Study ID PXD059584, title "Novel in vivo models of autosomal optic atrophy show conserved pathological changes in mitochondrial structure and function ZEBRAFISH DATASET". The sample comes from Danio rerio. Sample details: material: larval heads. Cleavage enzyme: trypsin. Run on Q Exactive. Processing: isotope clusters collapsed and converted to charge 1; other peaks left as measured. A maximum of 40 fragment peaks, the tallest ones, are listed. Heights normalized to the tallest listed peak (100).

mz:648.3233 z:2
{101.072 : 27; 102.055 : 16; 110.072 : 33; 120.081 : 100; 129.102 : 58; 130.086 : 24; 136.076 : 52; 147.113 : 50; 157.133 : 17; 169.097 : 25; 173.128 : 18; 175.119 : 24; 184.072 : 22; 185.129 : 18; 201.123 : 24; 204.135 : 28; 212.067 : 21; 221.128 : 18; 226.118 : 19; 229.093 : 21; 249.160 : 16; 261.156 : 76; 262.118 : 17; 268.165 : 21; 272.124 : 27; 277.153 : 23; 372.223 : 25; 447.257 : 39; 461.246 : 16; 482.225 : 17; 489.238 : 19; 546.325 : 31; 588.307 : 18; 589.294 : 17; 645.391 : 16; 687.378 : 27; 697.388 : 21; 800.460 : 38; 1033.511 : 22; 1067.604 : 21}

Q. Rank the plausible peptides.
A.
#1 GGFNM[Oxidation]QVVSVGGK [confident, 99%]

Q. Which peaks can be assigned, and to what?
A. imm Q 101.07, imm F 120.08, y1-H2O 129.10, y1-NH3 130.09, y1 147.11, y2 204.14, y3 261.16, b3 262.12, y5 447.26, y6 546.33, y7 645.39